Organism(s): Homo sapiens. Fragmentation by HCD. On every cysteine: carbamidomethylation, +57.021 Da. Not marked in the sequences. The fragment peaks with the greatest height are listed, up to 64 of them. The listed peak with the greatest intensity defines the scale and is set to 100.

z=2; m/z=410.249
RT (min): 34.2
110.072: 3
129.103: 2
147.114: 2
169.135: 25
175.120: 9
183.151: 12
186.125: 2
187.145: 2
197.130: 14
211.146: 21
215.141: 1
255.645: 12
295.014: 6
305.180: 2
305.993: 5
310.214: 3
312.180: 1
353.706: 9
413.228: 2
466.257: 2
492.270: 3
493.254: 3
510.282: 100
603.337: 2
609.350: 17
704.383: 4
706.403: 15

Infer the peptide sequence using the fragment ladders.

Precursor m/z 410.249, charge 2+, neutral mass 818.483 Da.

y ladder as read from the C-terminus, with water plus a proton (19.018) as the base:
y1 175.120: +156.102 = R
y2 312.180: +137.060 = H
y3 413.228: +101.048 = T
y4 510.282: +97.054 = P
y5 609.350: +99.068 = V
y6 706.403: +97.053 = P
Last y ion to MH+: 113.09 = L/I

Take a proton (1.007) as the start and read the b series from the N-terminus:
b2 211.146: +210.139 = tentatively L/I + P, order unknown
b3 310.214: +99.068 = V

LPVPTHR, calculated mass 818.476 Da, is the peptide that was matched. The steps do not tell L from I, so the letters chosen there are not shown by the ladders.

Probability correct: 99%
Ion assignments: 175.120: y1; 312.180: y2; 413.228: y3; 510.282: y4; 255.645: y4++; 609.350: y5; 305.180: y5++; 706.403: y6; 353.706: y6++; 211.146: b2; 310.214: b3; 492.270: y4-H2O; 493.254: y4-NH3; 183.151: a2; 169.135: int(PV-CO); 197.130: int(PV); 110.072: immonium H